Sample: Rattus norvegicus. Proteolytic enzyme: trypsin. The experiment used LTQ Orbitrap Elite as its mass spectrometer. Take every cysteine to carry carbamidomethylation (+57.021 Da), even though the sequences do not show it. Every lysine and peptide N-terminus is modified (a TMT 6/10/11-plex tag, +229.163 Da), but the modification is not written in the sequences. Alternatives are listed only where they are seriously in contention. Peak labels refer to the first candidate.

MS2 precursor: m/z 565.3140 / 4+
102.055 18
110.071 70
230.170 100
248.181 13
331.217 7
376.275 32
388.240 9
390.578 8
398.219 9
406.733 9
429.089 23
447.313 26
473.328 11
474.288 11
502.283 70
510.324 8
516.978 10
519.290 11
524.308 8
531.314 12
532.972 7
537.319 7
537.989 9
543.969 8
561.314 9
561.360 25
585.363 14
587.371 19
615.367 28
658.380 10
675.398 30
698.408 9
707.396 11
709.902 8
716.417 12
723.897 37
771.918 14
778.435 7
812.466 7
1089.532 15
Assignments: 102.055 (immonium E), 110.071 (immonium H), 230.170 (whole tag), 331.217 (b1), 376.275 (y1), 388.240 (b2), 390.578 (y6 3+), 398.219 (y5-NH3 2+), 406.733 (y5 2+), 447.313 (y2), 474.288 (a3), 502.283 (b3), 561.360 (y3), 585.363 (y6 2+), 587.371 (a4), 615.367 (b4), 658.380 (y4-NH3), 675.398 (y4), 698.408 (b5-H2O), 707.396 (y8 2+), 716.417 (b5), 723.897 (b9 2+), 771.918 (y9 2+), 812.466 (y5), 1089.532 (b8)
Rank 1: TGNLTEEDKHNNAK (prob. 99%)
Modified residues: only the fixed ones; Calculated monoisotopic mass: 2257.2271 Da; Error: -0.1 ppm; Share of listed intensity explained: 80%; Bonds covered: 12 of 13; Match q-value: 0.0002; Protein: Plastin-3 (Pls3, Q63598); Position in protein: 574-587; Organism: Rattus norvegicus; Measured neutral mass: 2257.227 Da; Residues whose order the peaks leave open: E7-D8